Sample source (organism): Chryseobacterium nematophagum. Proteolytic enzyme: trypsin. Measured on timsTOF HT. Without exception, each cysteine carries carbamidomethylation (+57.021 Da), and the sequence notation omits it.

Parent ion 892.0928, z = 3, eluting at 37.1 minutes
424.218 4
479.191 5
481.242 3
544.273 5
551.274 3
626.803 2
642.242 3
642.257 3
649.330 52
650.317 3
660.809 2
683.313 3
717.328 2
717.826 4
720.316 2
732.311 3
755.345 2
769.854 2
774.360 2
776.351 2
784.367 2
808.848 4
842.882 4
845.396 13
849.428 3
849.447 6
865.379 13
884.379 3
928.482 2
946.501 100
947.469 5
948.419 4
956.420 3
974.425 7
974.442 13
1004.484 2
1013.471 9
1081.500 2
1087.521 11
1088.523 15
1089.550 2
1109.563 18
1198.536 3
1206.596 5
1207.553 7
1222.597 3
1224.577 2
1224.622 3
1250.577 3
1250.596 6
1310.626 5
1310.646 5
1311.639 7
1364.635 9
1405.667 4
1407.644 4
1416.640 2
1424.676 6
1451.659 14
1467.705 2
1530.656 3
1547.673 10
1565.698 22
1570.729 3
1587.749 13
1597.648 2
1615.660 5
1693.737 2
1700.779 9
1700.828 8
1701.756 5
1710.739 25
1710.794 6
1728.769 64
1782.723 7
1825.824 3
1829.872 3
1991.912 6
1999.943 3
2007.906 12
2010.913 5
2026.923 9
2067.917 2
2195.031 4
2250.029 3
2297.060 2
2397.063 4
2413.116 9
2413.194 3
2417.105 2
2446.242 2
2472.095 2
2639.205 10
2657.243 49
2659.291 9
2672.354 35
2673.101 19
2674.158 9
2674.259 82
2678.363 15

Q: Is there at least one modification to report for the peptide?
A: No, none.

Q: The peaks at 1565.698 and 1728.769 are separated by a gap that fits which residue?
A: Observed difference: 163.071. Matching residue: tyrosine (Y). Residue mass: 163.063.

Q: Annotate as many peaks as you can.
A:
424.218	y(4)
481.242	y(5) +G
649.330	y(7) +PA
849.447	y(9) +SL
946.501	y(10) +P
1109.563	y(11) +Y
1310.646	y(13) +SN
1424.676	y(14) +N
1587.749	y(15) +Y
1700.828	y(16) +I
1829.872	y(17) +E
2413.194	y(22)
732.311	b(6)
845.396	b(7) +I
974.442	b(8) +E
1087.521	b(9) +I
544.273	b(9)++
1250.577	b(10) +Y
1364.635	b(11) +N
1451.659	b(12) +S
1565.698	b(13) +N
1728.769	b(14) +Y
1825.824	b(15) +P
1013.471	b(17)++ +SL
1207.553	b(21)++
928.482	y(10)-H2O
1206.596	y(12)-NH3
1407.644	y(14)-NH3
1570.729	y(15)-NH3
956.420	b(8)-H2O
717.328	b(12)-H2O++
717.826	b(12)-NH3++
1547.673	b(13)-H2O
774.360	b(13)-H2O++
1710.739	b(14)-H2O
948.419	b(16)-NH3++
2007.906	b(17)-H2O
1088.523	b(19)-H2O++
2397.063	b(21)-NH3
1198.536	b(21)-H2O++
1222.597	a(10)
1700.779	a(14)
2674.259	p
479.191	int YNSN
1311.639	y(13) 13C

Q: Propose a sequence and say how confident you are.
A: TCNKNNIEIYNSNYPSLPAGYGGK (confidence 99%)

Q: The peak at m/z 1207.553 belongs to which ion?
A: m/z 1207.553: b(21)++, the first 21 residues (TCNKNNIEIYNSNYPSLPAGY), charge 2+.